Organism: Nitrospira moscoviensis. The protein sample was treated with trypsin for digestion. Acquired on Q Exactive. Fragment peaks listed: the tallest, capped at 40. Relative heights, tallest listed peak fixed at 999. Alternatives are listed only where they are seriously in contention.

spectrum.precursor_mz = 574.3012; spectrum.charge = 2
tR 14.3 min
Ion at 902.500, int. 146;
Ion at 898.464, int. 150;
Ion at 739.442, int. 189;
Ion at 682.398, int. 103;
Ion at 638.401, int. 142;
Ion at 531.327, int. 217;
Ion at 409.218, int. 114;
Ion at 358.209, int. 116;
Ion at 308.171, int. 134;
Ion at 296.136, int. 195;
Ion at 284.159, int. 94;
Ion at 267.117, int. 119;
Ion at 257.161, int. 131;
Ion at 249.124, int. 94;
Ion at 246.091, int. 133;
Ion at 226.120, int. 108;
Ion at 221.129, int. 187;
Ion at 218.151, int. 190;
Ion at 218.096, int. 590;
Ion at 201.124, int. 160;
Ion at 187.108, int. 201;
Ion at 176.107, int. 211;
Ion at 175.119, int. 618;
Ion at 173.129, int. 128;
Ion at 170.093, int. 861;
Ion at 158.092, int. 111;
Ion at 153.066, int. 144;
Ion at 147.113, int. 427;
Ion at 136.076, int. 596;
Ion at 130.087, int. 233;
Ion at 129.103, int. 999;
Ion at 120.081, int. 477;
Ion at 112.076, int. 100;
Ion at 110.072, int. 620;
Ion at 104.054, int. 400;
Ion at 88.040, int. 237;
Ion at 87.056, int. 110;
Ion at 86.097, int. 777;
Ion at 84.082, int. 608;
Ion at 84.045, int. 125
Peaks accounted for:
84.082 → imm. K-NH3
86.097 → imm. L/I
87.056 → a1
104.054 → imm. M
110.072 → imm. H
129.103 → y1-H2O
130.087 → y1-NH3
136.076 → imm. Y
147.113 → y1
201.124 → y2-NH3
218.096 → a2
218.151 → y2
246.091 → b2
296.136 → TGH internal
308.171 → GHI internal
409.218 → TGHI internal
638.401 → y6
739.442 → y7
902.500 → y8
Likeliest peptide: NMYTGHILAK
Confidence in the match: 99%
Alternative assignments: none in contention
Mods: none | Chemical formula: C51H82N14O14S | Monoisotopic mass: 1146.5856 Da | Source protein: Putative SAM-dependent methyltransferase (NITMOv2_3497, A0A0K2GGA7) | Protein's organism: Nitrospira moscoviensis